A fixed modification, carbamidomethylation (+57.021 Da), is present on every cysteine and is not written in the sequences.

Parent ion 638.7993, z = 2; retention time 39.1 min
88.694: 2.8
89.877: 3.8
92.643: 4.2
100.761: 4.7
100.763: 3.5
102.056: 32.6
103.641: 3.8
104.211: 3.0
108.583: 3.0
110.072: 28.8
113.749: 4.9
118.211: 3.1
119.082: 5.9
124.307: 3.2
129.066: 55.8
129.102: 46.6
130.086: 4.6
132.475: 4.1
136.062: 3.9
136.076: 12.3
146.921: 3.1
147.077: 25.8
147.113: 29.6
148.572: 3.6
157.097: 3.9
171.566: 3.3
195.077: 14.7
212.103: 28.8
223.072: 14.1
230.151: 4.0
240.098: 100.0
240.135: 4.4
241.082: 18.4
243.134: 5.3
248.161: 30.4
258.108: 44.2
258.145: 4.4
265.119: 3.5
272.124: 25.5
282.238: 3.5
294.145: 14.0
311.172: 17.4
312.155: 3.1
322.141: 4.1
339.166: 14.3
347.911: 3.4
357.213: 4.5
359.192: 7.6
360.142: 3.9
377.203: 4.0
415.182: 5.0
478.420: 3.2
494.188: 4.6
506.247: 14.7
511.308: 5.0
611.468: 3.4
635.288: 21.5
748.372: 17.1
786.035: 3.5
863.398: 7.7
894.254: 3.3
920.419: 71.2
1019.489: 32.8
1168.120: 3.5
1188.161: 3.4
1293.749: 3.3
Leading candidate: EQVGDIEEETK
Conf.: 0.99
Could also be: none
Modified residues: none
Calculated mass: 1275.5830 Da
Mass error: +0.8 ppm
Intensity explained: 62%
Bonds covered: 9 of 10
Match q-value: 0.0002
Observed mass: 1275.584 Da
Residues the ladder does not order: E1-Q2
Fragment assignments: 102.06 is a1, 129.10 is y1-H2O, 130.09 is y1-NH3, 147.11 is y1, 157.10 is VG internal, 230.15 is y2-H2O, 240.10 is b2-H2O, 241.08 is b2-NH3, 243.13 is IE internal, 248.16 is y2, 258.11 is b2, 272.12 is VGD internal, 339.17 is b3-H2O, 359.19 is y3-H2O, 360.14 is EET internal, 377.20 is y3, 415.18 is GDIE internal, 506.25 is y4, 635.29 is y5, 748.37 is y6, 863.40 is y7, 920.42 is y8, 1019.49 is y9

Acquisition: The digestion used trypsin. Recorded on Q Exactive.